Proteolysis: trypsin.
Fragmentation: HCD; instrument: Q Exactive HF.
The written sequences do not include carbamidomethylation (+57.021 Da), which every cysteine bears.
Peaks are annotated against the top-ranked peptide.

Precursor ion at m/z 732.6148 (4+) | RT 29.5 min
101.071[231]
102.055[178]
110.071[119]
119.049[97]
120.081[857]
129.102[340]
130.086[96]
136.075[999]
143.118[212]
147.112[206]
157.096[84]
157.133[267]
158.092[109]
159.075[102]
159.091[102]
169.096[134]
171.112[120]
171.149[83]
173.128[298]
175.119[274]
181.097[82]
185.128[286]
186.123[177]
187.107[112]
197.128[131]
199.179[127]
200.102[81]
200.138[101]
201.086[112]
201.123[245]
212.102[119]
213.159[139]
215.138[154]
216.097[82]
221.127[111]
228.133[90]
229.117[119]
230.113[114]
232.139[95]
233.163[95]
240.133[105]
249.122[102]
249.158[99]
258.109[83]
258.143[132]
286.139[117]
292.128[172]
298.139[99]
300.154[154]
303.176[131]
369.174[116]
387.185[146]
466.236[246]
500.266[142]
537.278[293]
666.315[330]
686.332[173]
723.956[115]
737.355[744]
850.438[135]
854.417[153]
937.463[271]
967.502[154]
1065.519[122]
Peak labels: y1 (175.119), y2 (232.139), y3 (303.176), y4 (466.236), y5 (537.278), y6 (666.315), y7 (737.355), y8 (850.438), y9 (937.463), y10 (1065.519), b2 (185.128), b3 (300.154), b4 (387.185), b5 (500.266), b7 (686.332), b9 (854.417), b10 (967.502), y1-NH3 (158.092), b4-H2O (369.174), a2 (157.133), internal PA (169.096), internal SL-CO (173.128), internal AQ (200.102), internal AE (201.086), internal SL (201.123), internal QT-H2O (212.102), internal QS (216.097), internal TF-CO (221.127), internal QT (230.113), internal TF (249.122), internal VDA (286.139), internal YQ (292.128), Q immonium (101.071), E immonium (102.055), F immonium (120.081), Y immonium (136.075)
Peptide matches:
* LADSLADPALYQTFVDAAQSIAEAYAGR, 0.99
Elemental formula: C130H199N33O44
Monoisotopic mass: 2926.4349 Da
Intensity explained: 70%
Bonds covered: 17 of 27
Neutral mass: 2926.430 Da
Stretches of unproven order: L1-A2, A6-D7, P8-A9, Y11-A18